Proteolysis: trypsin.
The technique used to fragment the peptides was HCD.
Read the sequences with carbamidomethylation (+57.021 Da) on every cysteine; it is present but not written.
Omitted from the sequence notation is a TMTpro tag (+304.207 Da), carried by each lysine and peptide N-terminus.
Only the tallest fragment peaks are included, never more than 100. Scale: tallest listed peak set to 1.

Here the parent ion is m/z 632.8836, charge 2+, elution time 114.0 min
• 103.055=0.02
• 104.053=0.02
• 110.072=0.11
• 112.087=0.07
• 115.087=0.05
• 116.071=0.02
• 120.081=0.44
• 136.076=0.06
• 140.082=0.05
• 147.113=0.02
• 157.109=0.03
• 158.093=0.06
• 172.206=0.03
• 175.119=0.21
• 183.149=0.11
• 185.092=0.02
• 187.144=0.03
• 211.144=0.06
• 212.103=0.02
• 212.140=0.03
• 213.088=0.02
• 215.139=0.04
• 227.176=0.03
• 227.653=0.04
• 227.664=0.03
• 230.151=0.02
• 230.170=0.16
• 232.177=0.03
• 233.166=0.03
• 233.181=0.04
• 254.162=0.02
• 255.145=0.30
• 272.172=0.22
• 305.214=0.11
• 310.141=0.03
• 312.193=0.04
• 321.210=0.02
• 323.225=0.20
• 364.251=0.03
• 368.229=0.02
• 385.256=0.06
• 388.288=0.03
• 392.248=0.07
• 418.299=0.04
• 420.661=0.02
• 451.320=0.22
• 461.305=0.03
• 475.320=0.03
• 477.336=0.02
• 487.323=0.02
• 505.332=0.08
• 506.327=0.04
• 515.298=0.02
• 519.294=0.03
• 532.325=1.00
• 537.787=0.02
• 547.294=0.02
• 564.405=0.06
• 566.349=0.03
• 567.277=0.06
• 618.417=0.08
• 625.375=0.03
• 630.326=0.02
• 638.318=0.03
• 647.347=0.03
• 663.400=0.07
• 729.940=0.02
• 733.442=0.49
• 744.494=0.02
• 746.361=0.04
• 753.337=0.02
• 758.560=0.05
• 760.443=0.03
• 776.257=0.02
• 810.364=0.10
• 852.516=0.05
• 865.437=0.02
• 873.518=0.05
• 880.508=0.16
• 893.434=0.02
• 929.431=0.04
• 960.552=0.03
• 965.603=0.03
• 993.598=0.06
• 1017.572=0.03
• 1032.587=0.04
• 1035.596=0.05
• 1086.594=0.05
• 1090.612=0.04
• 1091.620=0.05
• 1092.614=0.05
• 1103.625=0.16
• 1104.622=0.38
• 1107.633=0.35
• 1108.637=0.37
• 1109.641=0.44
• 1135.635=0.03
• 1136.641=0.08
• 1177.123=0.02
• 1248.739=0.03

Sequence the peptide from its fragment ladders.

For the precursor at m/z 632.8836 in charge state 2+, the neutral mass is 1263.753 Da.

y ladder from the C-terminus, baseline water + proton = 19.018:
y1 175.119: +156.101 = R
y2 272.172: +97.053 = P
y3 385.256: +113.084 = L/I
y4 532.325: +147.069 = F
y5 647.347: +115.022 = D
y6 760.443: +113.096 = L/I
y7 873.518: +113.075 = L/I
Subtracting the last y ion from MH+: 391.24 = S with the terminal +304.21

The b-ion series, read from the N-terminus, with a start of 1.007 (one proton):
b1 392.248: +391.241 = S with the terminal +304.21
b2 505.332: +113.084 = L/I
b3 618.417: +113.085 = L/I
b4 733.442: +115.025 = D
b5 880.508: +147.066 = F
b6 993.598: +113.090 = L/I
From: last b ion; to: whole peptide (MH+ - H2O); difference: 253.15 = a gap consistent with P + R

So the match is SLLDFLPR, and its mass works out to 1263.751 Da. The steps do not tell L from I, so the letters chosen there are not shown by the ladders.

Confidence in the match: near certain
Fragment matches: 112.087 is immonium R-NH3, 120.081 is immonium F, 157.109 is y_1-H2O, 158.093 is y_1-NH3, 175.119 is y_1, 183.149 is internal LP-CO, 211.144 is internal LP, 227.176 is internal LL, 254.162 is y_2-H2O, 255.145 is y_2-NH3, 272.172 is y_2, 305.214 is tag ion, 364.251 is a_1, 368.229 is y_3-NH3, 385.256 is y_3, 392.248 is b_1, 477.336 is a_2, 487.323 is b_2-H2O, 505.332 is b_2, 515.298 is y_4-NH3, 532.325 is y_4, 618.417 is b_3, 630.326 is y_5-NH3, 647.347 is y_5, 733.442 is b_4, 760.443 is y_6, 852.516 is a_5, 873.518 is y_7, 880.508 is b_5, 965.603 is a_6, 993.598 is b_6